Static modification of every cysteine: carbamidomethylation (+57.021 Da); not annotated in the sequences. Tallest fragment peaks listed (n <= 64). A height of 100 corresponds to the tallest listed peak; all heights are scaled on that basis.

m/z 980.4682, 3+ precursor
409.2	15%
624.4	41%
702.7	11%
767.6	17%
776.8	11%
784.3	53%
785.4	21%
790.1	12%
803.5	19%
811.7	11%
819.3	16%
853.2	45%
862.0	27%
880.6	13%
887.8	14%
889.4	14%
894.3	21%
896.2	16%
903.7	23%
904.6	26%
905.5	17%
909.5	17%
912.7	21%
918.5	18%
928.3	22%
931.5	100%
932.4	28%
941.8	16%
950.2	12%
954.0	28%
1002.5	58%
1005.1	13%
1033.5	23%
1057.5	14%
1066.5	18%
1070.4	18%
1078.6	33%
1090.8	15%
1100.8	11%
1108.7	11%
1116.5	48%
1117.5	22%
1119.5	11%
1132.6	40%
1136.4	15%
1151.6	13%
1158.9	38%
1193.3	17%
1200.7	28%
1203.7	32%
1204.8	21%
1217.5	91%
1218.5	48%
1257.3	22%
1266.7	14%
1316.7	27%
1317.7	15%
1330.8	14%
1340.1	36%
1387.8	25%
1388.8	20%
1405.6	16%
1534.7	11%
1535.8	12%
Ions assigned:
mz,ion
409.2,y(3) +FSR
624.4,y(5) +SQ
784.3,y(6) +C
931.5,y(7) +F
1002.5,y(8) +A
1116.5,y(9) +N
1217.5,y(10) +T
1316.7,y(11) +V
1534.7,y(13) +FA
811.7,y(14)++ +S
954.0,y(17)++ +VAN(deam)
1033.5,b(9)
1132.6,b(10) +V
1203.7,b(11) +A
776.8,b(14)++ +N(deam)SF
862.0,b(16)++ +AV
912.7,b(17)++ +T
1005.1,b(19)++ +NA
1078.6,b(20)++ +F
1158.9,b(21)++ +C
1340.1,b(24)++ +SQF
1535.8,b(14)-NH3
853.2,b(16)-H2O++
1193.3,b(22)-H2O++
1257.3,b(23)-H2O++
1330.8,b(24)-H2O++
904.6,y(16)++ or b(8)
1387.8,y(12) or b(13)-H2O
785.4,y(6) isotope
932.4,y(7) isotope
1117.5,y(9) isotope
1204.8,b(11) isotope
1218.5,y(10) isotope
1317.7,y(11) isotope
Suggested sequence: LTPHIDNLEVAN(deam)SFAVTNAFCSQFSR, medium
Observed mass: 2938.383 Da

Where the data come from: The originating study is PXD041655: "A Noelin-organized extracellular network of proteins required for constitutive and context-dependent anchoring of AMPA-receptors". Species in the dataset: Mus musculus and Rattus norvegicus. Conditions of this sample: method: Orbitrap Elite, nanoLC-MS/MS, CID top-10, positive; genotype: wild type; treatment: affinity purification with anti-GluA1-4 antibody mix. Peptides were produced with trypsin as the protease. Fragmented by CID. Fragments were measured at unit resolution, so match them within 0.5 m/z.